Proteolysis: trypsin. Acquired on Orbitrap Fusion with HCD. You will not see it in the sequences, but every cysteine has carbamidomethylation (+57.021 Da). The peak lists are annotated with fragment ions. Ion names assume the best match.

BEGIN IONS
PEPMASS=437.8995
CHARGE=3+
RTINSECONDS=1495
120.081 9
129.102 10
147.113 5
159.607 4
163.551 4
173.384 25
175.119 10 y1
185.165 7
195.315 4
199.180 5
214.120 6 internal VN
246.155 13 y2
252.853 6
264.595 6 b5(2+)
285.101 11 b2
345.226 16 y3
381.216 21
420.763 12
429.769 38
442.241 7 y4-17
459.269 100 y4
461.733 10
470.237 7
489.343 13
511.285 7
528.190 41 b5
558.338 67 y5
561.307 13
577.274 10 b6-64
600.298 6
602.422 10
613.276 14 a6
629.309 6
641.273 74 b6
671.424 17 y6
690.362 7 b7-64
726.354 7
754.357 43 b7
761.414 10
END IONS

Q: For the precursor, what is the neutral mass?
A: 1310.677 Da, i.e. (m/z − 1.00728) × 3.

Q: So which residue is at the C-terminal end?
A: R, arginine.

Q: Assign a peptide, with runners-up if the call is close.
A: M(ox)HDGALLVNVAR (confidence 99%)